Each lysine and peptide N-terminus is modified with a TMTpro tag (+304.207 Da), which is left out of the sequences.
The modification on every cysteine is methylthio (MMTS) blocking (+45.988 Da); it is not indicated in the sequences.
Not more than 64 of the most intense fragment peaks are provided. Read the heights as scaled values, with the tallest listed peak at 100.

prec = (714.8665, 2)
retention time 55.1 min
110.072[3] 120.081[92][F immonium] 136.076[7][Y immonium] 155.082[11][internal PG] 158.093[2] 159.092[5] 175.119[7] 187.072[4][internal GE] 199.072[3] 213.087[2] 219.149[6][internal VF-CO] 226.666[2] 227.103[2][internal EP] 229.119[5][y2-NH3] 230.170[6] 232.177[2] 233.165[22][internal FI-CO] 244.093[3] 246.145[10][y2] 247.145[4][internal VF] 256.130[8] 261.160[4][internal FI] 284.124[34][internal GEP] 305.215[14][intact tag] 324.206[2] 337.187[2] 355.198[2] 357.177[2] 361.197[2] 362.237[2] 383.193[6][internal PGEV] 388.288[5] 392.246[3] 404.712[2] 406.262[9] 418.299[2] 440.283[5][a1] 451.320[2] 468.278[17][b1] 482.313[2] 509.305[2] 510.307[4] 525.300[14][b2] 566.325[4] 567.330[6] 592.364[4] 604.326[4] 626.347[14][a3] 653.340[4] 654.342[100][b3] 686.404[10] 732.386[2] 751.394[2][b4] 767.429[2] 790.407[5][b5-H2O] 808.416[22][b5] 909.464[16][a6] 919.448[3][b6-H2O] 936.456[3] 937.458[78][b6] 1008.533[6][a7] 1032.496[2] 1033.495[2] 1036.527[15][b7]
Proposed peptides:
1. YGEPGEVFIN (99%)
Modifications: only the fixed ones | Molecular formula: C60[13C]7H98N12[15N]2O20 | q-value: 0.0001 | Taxon: Homo sapiens | Peptide ends: one end was not made by the enzyme | Residues whose order the peaks leave open: I9-N10

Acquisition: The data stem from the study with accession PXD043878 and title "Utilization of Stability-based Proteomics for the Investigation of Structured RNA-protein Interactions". Source organism: Homo sapiens. Experimental condition: strain: LNCaP; material: nuclear lysate. For digestion, trypsin was used. The measurements used Orbitrap Exploris 480 as the mass spectrometer and HCD for fragmentation.